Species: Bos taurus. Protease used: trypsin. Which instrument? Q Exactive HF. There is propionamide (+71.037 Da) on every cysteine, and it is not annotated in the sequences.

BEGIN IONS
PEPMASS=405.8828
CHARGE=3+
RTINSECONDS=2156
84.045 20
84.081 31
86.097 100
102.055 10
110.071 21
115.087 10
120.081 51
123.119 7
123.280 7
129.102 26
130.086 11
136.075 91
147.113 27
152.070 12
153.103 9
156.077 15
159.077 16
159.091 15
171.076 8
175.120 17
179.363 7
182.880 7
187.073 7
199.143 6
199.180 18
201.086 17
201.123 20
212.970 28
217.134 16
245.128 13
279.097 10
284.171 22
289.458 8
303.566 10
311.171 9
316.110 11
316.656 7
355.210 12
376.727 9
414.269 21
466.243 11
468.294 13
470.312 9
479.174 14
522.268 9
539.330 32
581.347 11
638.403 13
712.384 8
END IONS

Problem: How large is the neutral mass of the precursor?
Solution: 1214.627 Da, found by subtracting 1.00728 from the m/z and multiplying the difference by 3.

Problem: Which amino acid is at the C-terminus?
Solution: It is lysine (K).

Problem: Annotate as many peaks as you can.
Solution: y1 +K at 147.113, y2 +H at 284.171, y3 +A at 355.210, y4 +I at 468.294, y5 +A at 539.330, y6 +V at 638.403, b2 +YD at 279.097, b4 +AE at 479.174, y1-H2O at 129.102, y1-NH3 at 130.086, internal DA-CO at 159.077, internal DA at 187.073, internal VV at 199.143, internal AE at 201.086, Imm-E-H2O at 84.045, Imm-K-NH3 at 84.081, Imm-L/I at 86.097, Imm-E at 102.055, Imm-H at 110.071, Imm-Y at 136.075

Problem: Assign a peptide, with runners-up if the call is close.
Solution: YDAEVVAIAHK
Estimated probability: 0.99

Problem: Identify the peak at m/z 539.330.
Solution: mz=539.330; ion=y5; description=the last 5 residues (AIAHK), charge 1+

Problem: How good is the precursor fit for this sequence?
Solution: The calculated value is m/z 405.8838, and the resulting error is -2.4 ppm.

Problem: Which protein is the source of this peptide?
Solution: Myosis regulating glycosidase (MYORG, A0A3Q1LLJ8), residues 637 to 647.

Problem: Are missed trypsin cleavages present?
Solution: No missed cleavages.